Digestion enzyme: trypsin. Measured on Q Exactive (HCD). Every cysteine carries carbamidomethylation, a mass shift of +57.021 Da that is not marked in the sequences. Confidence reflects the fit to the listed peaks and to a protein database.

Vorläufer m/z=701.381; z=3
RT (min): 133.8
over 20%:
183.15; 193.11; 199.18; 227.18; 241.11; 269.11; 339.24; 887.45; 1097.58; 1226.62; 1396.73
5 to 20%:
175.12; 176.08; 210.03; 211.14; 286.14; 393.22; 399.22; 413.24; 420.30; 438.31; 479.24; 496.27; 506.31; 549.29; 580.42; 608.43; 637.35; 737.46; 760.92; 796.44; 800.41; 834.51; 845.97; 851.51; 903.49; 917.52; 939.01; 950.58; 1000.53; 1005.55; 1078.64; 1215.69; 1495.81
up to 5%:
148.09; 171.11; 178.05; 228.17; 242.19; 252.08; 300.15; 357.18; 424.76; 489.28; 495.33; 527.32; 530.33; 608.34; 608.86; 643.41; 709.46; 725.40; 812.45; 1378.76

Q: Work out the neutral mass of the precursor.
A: 2101.121 Da, found by subtracting 1.00728 from the m/z and multiplying the difference by 3.

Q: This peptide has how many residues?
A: 18 amino acid residues.

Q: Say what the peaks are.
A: 171.11 int(GI), 175.12 y1+, 183.15 int(PL-CO), 211.14 int(PL), 228.17 int(KV), 241.11 a2+, 242.19 int(LK), 269.11 b2+, 300.15 int(GIE), 339.24 int(PLK), 393.22 y3+, 399.22 int(VGIE), 438.31 int(PLKV), 479.24 b4+, 489.28 y4-NH3+, 495.33 int(PLKVG), 506.31 y4+, 549.29 y9++, 637.35 y5+, 800.41 y6+, 812.45 y14++, 887.45 y7+, 917.52 y16++, 1000.53 y8+, 1005.55 b9+, 1097.58 y9+, 1215.69 b11+, 1226.62 y10+, 1396.73 y12+, 1495.81 y13+

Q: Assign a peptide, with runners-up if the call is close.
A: HMPLKVGIEPISYMIFAR
How sure: 0.99
Looks chimeric with: LLADVAAAYHQVHAILLER [z=3] - 227.18 b2+, 413.24 b4+, 530.33 y4+, 643.41 y5+, 851.51 y7+, 950.58 y8+, 1078.64 y9+, 1378.76 y11+